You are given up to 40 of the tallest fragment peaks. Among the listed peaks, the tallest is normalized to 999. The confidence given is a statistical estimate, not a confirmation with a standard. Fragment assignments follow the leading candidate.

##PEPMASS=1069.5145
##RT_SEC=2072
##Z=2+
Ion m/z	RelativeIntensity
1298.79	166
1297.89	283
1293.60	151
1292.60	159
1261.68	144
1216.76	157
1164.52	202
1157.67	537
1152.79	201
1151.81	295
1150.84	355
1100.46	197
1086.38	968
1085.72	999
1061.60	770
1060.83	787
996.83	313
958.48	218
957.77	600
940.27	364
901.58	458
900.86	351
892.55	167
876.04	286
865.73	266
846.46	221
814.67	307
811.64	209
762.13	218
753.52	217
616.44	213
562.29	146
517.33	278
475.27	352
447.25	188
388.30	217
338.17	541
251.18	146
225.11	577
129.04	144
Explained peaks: 388.30 = y3 +QLK, 517.33 = y4 +E, 616.44 = y5 +V, 846.46 = y7 +TE, 1216.76 = y10 +ELQ, 900.86 = y15 2+, 957.77 = y16 2+ +I, 225.11 = b2 +SH, 338.17 = b3 +I, 475.27 = b4 +H, 562.29 = b5 +S, 1164.52 = b10, 1292.60 = b11 +Q, 762.13 = b13 2+ +TE, 811.64 = b14 2+ +V, 876.04 = b15 2+ +E, 129.04 = y1-H2O, 447.25 = a4, 1060.83 = prec-H2O 2+, 1293.60 = b11 iso1
Proposed sequence: SHIHSQCEELQTEVEQLK
Reliability: very high
Modified residues: none
Elemental formula: C89H144N26O33S
Monoisotopic mass: 2137.0110 Da
Matched intensity: 45%
Source protein: MORC family CW-type zinc finger protein 3 (Morc3, F7BJB9)
Neutral mass: 2137.014 Da
Residues the ladder does not order: S1-H2, Q6-E8, E9-L10, T12-E13, Q16-K18

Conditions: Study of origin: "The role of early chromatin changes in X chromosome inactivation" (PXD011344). In terms of species, the sample is from Mus musculus. Protein cleavage by trypsin. Note that the data were acquired on Orbitrap Fusion with HCD fragmentation. The fragment scans are low resolution (about ±0.5 m/z).